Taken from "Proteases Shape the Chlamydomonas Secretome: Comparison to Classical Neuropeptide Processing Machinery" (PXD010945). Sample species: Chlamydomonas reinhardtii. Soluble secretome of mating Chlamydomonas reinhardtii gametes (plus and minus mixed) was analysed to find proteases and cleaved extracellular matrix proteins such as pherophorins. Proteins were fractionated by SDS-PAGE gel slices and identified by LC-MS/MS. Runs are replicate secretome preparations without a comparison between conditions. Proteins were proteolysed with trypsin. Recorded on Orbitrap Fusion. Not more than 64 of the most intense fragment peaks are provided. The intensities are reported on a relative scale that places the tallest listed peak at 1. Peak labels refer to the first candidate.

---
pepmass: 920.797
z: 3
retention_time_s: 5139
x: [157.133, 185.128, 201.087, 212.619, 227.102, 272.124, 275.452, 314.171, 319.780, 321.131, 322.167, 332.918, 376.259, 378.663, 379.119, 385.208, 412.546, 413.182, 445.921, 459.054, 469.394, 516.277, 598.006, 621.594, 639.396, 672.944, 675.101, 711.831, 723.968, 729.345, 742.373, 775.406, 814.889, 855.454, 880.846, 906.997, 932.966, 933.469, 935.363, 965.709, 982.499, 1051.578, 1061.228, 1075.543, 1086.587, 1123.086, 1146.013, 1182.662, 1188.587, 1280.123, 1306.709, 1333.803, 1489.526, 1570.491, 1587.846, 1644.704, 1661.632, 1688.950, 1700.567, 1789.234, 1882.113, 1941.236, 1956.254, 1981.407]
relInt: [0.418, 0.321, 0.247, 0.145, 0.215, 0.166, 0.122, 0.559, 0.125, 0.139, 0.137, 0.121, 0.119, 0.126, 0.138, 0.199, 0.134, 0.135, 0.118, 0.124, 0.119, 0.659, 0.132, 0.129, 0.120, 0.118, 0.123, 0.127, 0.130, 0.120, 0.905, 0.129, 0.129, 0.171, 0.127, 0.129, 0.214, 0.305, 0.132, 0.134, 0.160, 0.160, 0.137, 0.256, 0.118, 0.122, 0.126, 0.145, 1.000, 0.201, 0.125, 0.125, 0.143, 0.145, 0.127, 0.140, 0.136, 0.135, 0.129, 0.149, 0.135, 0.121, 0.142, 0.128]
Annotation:
* 516.277 = y6
* 742.373 = y8 +PE
* 855.454 = y9 +L
* 1051.578 = y11 +PV
* 932.966 = y18++
* 982.499 = y19++ +V
* 1075.543 = y20++ +W
* 1188.587 = y22++ +PE
* 185.128 = b2 +LA
* 314.171 = b3 +E
* 385.208 = b4 +A
* 1280.123 = y24-NH3++
* 157.133 = a2
* 201.087 = internal AE
* 227.102 = internal PE
* 272.124 = internal AEA
* 413.182 = internal PEW
* 933.469 = y18++ M+1
Match: LAEAPEWVSDKPQEEPVLPEPSGAGK
Posterior probability: 90%
Elemental formula: C123H190N30O42